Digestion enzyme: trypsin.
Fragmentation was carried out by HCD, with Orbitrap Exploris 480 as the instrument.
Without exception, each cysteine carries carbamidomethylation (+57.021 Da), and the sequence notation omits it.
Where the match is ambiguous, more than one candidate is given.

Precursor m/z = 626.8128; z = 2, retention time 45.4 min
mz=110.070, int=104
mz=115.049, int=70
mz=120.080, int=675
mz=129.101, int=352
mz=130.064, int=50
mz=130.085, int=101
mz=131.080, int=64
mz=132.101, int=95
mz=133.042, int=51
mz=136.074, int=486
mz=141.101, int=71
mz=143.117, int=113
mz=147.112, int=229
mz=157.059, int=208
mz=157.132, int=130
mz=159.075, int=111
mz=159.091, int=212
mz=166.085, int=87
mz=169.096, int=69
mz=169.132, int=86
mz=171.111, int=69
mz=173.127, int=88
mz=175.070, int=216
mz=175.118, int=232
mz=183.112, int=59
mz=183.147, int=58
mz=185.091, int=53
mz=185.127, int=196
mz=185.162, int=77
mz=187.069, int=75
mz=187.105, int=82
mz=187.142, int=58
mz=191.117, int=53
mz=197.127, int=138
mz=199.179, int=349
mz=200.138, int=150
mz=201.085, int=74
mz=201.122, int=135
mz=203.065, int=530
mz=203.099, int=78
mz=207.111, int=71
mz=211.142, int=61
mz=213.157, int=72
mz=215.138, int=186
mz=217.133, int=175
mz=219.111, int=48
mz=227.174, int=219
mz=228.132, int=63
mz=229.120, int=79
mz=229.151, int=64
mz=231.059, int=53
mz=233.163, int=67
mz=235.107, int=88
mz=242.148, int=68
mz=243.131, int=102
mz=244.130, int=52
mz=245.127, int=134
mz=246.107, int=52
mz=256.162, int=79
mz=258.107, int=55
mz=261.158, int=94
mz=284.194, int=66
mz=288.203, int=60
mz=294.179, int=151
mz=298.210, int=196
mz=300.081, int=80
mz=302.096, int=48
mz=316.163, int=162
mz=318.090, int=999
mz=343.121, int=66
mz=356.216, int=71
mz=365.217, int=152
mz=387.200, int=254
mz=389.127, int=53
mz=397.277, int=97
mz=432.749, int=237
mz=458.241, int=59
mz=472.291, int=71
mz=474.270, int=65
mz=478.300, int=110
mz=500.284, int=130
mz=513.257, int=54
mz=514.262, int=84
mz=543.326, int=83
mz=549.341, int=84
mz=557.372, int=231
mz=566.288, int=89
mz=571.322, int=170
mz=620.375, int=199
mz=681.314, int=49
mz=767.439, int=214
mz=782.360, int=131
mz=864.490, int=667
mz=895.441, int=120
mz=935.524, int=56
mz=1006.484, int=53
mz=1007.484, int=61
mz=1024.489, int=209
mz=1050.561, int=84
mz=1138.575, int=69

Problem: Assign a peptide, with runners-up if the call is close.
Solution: SDDAPFAALAFK 0.99

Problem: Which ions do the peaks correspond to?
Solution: 318.090 = b3, 120.080 = Imm-F, 864.490 = y8, 203.065 = b2, 129.101 = y1-H2O, 387.200 = int APFA, 432.749 = y8²⁺, 147.112 = y1, 175.070 = a2, 767.439 = y7, 620.375 = y6, 571.322 = int PFAALA, 316.163 = int APF, 365.217 = y3, 294.179 = y2, 500.284 = int PFAAL, 478.300 = y4, 130.085 = y1-NH3, 1050.561 = y10, 300.081 = b3-H2O, 256.162 = int AAL, 935.524 = y9, 389.127 = b4, 302.096 = int DDA

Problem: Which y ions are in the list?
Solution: y1, y2, y3, y4, y6, y7, y8, y9 and y10.